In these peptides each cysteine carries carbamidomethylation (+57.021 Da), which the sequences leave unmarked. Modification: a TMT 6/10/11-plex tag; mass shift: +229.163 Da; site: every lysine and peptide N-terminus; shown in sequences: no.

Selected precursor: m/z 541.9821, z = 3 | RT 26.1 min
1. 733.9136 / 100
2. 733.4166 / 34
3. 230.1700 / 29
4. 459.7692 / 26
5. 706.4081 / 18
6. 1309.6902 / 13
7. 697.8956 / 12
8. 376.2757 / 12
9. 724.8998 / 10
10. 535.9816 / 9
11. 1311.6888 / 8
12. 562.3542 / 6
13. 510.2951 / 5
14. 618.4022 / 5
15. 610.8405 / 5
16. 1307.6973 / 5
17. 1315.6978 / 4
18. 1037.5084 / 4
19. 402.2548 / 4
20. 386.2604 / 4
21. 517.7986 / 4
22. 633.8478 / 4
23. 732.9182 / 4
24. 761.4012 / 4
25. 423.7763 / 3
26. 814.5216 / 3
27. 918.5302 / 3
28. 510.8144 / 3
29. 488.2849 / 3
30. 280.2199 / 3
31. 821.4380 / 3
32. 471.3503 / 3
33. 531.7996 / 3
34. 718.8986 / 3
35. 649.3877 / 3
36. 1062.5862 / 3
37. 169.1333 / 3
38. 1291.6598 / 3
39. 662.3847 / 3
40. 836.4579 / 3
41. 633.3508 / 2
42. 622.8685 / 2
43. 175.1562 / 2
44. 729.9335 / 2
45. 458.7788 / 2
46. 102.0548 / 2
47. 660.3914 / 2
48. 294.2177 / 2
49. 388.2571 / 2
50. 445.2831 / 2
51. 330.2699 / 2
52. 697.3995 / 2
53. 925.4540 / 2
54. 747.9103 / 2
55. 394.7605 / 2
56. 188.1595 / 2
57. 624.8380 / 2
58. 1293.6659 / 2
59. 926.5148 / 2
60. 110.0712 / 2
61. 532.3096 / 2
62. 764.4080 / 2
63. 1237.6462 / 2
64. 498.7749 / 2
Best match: KSEDGSWK - 99%
Mods: only the fixed ones
Calculated mass: 1622.9237 Da
Mass error: +0.5 ppm
Bonds covered: 6 of 7
Taxon: Felis catus
Order taken from the database: S2-E3
What each peak is:
* 102.05 = imm E
* 230.17 = whole tag
* 294.22 = b1++
* 376.28 = y1
* 402.25 = b3++
* 459.77 = b4++
* 488.28 = b5++
* 531.80 = b6++
* 535.98 = p-H2O+++
* 562.35 = y2
* 624.84 = b7++
* 649.39 = y3
* 706.41 = y4
* 821.44 = y5
* 918.53 = b4
* 1037.51 = y7
* 1062.59 = b6

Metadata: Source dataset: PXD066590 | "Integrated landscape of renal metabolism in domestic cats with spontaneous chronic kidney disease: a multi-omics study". The analysed material came from Felis catus. Recorded for this sample: material: kidney medulla. Digestion protease: trypsin. The peptides were measured on Orbitrap Fusion Lumos.